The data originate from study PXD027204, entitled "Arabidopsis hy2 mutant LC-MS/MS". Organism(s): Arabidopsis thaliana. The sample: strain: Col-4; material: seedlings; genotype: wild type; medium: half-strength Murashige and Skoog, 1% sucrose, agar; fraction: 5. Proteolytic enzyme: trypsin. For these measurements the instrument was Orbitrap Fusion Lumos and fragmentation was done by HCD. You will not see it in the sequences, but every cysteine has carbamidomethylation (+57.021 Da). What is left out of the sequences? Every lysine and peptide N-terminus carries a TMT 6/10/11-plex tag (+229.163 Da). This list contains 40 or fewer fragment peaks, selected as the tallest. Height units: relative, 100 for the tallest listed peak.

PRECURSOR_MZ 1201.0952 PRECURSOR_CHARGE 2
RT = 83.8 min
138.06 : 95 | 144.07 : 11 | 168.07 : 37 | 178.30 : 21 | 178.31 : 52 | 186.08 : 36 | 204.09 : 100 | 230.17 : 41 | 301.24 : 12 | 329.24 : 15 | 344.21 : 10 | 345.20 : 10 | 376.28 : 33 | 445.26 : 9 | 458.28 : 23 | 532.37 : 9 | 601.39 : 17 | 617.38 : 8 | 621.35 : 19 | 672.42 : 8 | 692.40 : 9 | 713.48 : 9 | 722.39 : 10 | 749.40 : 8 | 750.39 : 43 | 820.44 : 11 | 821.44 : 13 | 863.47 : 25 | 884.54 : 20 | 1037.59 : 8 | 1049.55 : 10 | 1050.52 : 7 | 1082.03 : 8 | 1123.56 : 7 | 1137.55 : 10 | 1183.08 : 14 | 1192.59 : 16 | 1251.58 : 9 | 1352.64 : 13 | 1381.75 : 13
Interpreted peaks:
* 376.28 = y1 +K
* 532.37 = y3 +GV
* 692.40 = y4 +C
* 821.44 = y5 +E
* 1050.52 = y7 +ND
* 1137.55 = y8 +S
* 1251.58 = y9 +N
* 1352.64 = y10 +T
* 329.24 = b1 +V
* 458.28 = b2 +E
* 621.35 = b3 +Y
* 750.39 = b4 +E
* 863.47 = b5 +L
* 1049.55 = b6 +W
* 301.24 = a1
* 722.39 = a4
* 1192.59 = precursor-NH3++
* 230.17 = cleaved tag
Potential peptides:
* VEYELWTNSNDECGVK | almost certain
Chemical formula: C99[13C]8H163N23[15N]2O35S
Calculated mass: 2400.1673 Da
Matched intensity: 38%
Bond coverage: 13 of 15
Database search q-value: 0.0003
Measured neutral mass: 2400.176 Da
Order taken from the database: N10-D11, G14-V15